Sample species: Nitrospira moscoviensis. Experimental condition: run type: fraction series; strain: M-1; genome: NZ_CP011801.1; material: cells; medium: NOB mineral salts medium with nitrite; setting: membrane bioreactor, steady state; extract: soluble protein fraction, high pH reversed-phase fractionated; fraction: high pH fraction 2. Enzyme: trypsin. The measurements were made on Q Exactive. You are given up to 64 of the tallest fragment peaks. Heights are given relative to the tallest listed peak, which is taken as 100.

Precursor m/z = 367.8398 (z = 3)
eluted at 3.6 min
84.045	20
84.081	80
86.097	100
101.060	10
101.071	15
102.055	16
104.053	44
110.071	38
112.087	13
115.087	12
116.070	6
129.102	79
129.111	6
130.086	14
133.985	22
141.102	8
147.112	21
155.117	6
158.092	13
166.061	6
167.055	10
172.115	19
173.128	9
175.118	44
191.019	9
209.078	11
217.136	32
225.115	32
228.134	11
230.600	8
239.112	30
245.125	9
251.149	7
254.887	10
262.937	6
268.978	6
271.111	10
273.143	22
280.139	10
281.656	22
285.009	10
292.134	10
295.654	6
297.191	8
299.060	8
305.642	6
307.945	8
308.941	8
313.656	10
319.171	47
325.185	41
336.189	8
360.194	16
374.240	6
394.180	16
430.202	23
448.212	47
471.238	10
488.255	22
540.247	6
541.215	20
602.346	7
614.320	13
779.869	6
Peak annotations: y1 +R at 175.118, y3 +GS at 319.171, y4 +E at 448.212, b3 +AAH at 280.139, b4 +N at 394.180, b5 +M[Oxidation] at 541.215, b5^2+ at 271.111, y1-NH3 at 158.092, y2-NH3 at 245.125, y4-H2O at 430.202, a2 at 115.087, immonium E-H2O at 84.045, immonium L/I at 86.097, immonium E at 102.055, immonium M at 104.053, immonium H at 110.071, immonium R-NH3 at 112.087
Interpretation: AAHNM[Oxidation]IEGSR
Certainty: 0.99
Not ruled out: n/a
Chemical formula: C43H72N16O16S | Calculated monoisotopic mass: 1100.5033 Da | Error: -5.2 ppm | Backbone bonds with an ion: 6 of 9 | Taxon: Nitrospira moscoviensis | Stretches of unproven order: A1-H3, G8-S9